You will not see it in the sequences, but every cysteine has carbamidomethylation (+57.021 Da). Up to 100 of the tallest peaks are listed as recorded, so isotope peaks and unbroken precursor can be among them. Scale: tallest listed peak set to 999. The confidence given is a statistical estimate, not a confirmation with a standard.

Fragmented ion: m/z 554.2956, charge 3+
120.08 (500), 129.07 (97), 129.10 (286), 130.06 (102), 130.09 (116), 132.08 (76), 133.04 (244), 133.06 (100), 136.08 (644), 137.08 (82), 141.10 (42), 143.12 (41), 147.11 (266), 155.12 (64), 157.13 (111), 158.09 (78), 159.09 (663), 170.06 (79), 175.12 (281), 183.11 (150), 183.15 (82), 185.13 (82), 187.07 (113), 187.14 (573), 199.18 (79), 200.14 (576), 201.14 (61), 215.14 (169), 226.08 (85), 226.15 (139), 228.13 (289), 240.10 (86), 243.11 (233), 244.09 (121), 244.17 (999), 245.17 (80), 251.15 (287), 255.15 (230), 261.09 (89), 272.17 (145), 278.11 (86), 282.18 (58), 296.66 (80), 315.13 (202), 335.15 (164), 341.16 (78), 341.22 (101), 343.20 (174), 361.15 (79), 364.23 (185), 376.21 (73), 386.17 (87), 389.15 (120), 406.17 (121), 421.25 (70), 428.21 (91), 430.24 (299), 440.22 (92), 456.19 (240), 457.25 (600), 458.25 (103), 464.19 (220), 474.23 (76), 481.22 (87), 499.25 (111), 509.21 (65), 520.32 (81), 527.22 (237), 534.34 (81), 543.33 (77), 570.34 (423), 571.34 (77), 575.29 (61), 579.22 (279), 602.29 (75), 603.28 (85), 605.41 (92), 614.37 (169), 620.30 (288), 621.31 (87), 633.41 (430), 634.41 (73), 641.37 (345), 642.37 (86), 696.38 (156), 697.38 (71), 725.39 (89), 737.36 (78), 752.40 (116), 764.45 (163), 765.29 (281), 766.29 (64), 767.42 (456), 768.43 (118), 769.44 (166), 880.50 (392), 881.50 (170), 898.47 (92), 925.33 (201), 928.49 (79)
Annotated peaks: y1 +K 147.11, y2 +P 244.17, y3 +W 430.24, y4 +L 543.33, y4++ 272.17, y5 +A 614.37, y8 +ADQ 928.49, b2 +TI 215.14, b5 +QNY 620.30, y1-H2O 129.10, y1-NH3 130.09, y2-H2O 226.15, y6-NH3 725.39, b5-H2O 602.29, b5-NH3 603.28, a2 187.14, int(ADQ) 315.13, int(ADQA) 386.17, int(QNY) 406.17, int(LADQ) 428.21, imm. Y 136.08, imm. W 159.09, imm. Y isotope 137.08, y2 isotope 245.17, b5 isotope 621.31
Top hit: TIQNYLADQALWPK
Certainty: near certain, 99%
Close rivals: -
Mods: none
Theoretical neutral mass: 1659.8621 Da
Precursor mass error: +1.8 ppm
Bonds covered: 8 of 13
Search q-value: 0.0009
Precursor neutral mass: 1659.865 Da
Cleavage: one end was not made by the enzyme

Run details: Sample conditions: organism: human gut metagenome; material: feces. Digestion protease: trypsin. Measurements were performed with Q Exactive HF as the instrument.